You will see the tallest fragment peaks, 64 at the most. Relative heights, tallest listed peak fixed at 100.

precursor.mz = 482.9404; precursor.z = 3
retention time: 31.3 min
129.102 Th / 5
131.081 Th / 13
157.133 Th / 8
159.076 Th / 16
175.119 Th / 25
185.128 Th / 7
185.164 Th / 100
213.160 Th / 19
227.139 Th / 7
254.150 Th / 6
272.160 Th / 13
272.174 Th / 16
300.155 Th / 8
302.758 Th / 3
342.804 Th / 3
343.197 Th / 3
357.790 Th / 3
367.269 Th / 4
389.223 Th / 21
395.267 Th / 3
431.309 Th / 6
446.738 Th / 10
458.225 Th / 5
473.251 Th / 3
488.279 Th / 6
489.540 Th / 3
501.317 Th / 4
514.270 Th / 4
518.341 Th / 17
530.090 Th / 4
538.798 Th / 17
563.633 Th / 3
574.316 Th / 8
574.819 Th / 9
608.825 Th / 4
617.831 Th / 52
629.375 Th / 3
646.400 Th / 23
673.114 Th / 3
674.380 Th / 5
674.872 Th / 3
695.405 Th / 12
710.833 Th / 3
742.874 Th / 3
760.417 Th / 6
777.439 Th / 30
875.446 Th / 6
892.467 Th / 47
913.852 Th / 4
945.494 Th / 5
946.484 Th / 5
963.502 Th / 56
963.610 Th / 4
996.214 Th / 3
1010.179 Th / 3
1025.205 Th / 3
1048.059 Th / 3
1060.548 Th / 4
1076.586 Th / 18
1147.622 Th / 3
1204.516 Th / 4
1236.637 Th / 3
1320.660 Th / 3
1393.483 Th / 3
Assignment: VISALADMQSKKR
Confidence: very high, 99%
Alternatives: nothing close
Chemical formula: C61H111N19O19S
Calculated monoisotopic mass: 1445.8024 Da
Precursor mass error: -2.1 ppm
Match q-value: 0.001
Protein match: Kinesin-like protein KIF1C (KIF1C, O43896)
Position in protein: 281-293
Measured neutral mass: 1445.799 Da
Fragment matches:
* 131.081 = int. SA-CO
* 157.133 = int. AL-CO
* 159.076 = int. SA
* 175.119 = y1
* 185.128 = int. AL
* 185.164 = a2
* 213.160 = b2
* 254.150 = int. ISA-H2O
* 272.160 = int. ISA
* 300.155 = int. LAD
* 343.197 = int. SALA
* 389.223 = y6++
* 431.309 = y3
* 446.738 = y7++
* 473.251 = y8-H2O++
* 501.317 = y4-NH3
* 518.341 = y4
* 538.798 = y9++
* 574.316 = y10++
* 574.819 = y10++ iso1
* 608.825 = y11-H2O++
* 617.831 = y11++
* 629.375 = y5-NH3
* 646.400 = y5
* 674.380 = y12++
* 760.417 = y6-NH3
* 777.439 = y6
* 875.446 = y7-NH3
* 892.467 = y7
* 945.494 = y8-H2O
* 946.484 = y8-NH3
* 963.502 = y8
* 1076.586 = y9
* 1147.622 = y10

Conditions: The material is from Homo sapiens. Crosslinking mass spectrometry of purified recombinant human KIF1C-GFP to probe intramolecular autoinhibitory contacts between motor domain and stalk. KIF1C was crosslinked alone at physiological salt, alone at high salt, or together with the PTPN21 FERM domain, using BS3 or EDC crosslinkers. Proteins were cut into peptides with trypsin. Instrument for these spectra: Orbitrap Fusion.